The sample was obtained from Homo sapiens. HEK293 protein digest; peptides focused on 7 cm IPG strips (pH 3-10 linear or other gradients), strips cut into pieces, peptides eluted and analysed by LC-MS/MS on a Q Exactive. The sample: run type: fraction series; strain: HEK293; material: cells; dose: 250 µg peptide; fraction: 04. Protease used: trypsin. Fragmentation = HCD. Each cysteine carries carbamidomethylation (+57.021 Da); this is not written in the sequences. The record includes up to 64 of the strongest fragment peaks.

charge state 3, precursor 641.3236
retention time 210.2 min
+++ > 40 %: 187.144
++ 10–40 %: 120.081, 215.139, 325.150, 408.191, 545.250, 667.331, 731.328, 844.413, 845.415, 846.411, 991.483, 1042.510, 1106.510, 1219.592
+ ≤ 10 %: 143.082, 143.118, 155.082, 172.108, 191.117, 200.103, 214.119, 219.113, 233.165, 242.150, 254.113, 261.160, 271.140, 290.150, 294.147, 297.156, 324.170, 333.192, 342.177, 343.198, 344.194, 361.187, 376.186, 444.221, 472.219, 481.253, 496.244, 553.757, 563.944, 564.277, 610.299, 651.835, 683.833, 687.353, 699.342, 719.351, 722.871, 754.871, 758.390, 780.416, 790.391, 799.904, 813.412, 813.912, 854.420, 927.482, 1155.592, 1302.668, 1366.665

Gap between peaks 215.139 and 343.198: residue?
A difference of 128.059 is observed; it matches glutamine (Q), residue mass 128.059.

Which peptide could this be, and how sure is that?
* TLQAAAFLDFLWHNM(ox)K | 0.99

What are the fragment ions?
120.081 → immonium F
143.082 → AA internal
172.108 → QA-CO internal
187.144 → a2
191.117 → AF-CO internal
200.103 → QA internal
214.119 → AAA internal
215.139 → b2
219.113 → AF internal
233.165 → FL-CO internal
242.150 → LQ internal
261.160 → FL internal
271.140 → QAA internal
290.150 → AAF internal
294.147 → y2
342.177 → QAAA internal
343.198 → b3
344.194 → y3-CH4SO
361.187 → AAAF internal
376.186 → FLD internal
408.191 → y3
481.253 → y4-CH4SO
496.244 → y7++
545.250 → y4
553.757 → y8++
610.299 → y9++
651.835 → y10-CH4SO++
667.331 → y5-CH4SO
683.833 → y10++
687.353 → y11-CH4SO++
719.351 → y11++
722.871 → y12-CH4SO++
731.328 → y5
754.871 → y12++
758.390 → y13-CH4SO++
780.416 → y6-CH4SO
790.391 → y13++
844.413 → y6
845.415 → y14-H2O++
854.420 → y14++
927.482 → y7-CH4SO
991.483 → y7
1042.510 → y8-CH4SO
1106.510 → y8
1155.592 → y9-CH4SO
1219.592 → y9
1302.668 → y10-CH4SO
1366.665 → y10

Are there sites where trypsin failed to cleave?
None present.